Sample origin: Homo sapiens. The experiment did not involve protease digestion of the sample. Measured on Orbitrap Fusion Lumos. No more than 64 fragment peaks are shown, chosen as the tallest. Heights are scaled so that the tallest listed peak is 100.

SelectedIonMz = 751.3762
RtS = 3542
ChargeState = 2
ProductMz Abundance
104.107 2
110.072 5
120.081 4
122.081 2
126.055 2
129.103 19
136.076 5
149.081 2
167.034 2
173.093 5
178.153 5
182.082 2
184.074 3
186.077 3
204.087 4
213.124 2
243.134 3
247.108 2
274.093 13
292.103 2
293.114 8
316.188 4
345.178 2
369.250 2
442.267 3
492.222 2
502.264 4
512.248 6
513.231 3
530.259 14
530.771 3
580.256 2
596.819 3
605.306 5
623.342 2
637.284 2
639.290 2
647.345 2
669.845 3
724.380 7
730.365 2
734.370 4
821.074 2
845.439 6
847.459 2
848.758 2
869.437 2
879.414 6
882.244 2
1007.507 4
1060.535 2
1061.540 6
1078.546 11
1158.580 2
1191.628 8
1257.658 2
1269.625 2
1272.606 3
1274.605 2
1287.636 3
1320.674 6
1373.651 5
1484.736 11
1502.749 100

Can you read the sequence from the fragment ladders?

Precursor at m/z 751.3762 and 2+, hence neutral mass 1500.738 Da.

Reading the y ions from the C-terminus, with water plus a proton (19.018) as the start:
y1 182.082: +163.064 = Y
y? 623.342: +441.260 = a gap (residues unknown)
y? 1272.606: +649.264 = a gap (residues unknown)
y? 1373.651: +101.045 = T
Last y ion to whole peptide (MH+): 128.09 = K

b series read N-terminus first; origin at a proton (1.007):
b? 345.178: +344.171 = a gap (residues unknown)
b? 637.284: +292.106 = a mass that would fit E + Y
b? 879.414: +242.130 = a mass that would fit E + L/I, or K + N
b? 1007.507: +128.093 = K
b? 1078.546: +71.039 = A
b? 1191.628: +113.082 = L/I
b? 1320.674: +129.046 = E
Mass difference, last b ion to MH+ minus H2O: 163.06 = Y

Across the two ladders, b 345.178 to the complement of y 1272.606: 115.03 = D

Together the steps give KTD[292.106 Da][242.130 Da]KALEY, with each open stretch written as its mass. L = Leu or Ile.

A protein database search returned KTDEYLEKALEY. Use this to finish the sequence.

292.106: EY, 292.106 by calculation
242.130: LE, 242.127 by calculation
Total: 1500.735 Da calculated, 1500.738 Da from the precursor.

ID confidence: 0.99
Assignments: [(182.08, "y1"), (623.34, "y5"), (1272.61, "y10"), (1373.65, "y11"), (345.18, "b3"), (637.28, "b5"), (879.41, "b7"), (1007.51, "b8"), (1078.55, "b9"), (1191.63, "b10"), (1320.67, "b11"), (293.11, "y2-H2O"), (734.37, "y6-H2O"), (847.46, "y7-H2O"), (213.12, "b2-NH3"), (1060.54, "b9-H2O"), (530.77, "b9-H2O 2+"), (442.27, "int. LEKA"), (136.08, "imm Y")]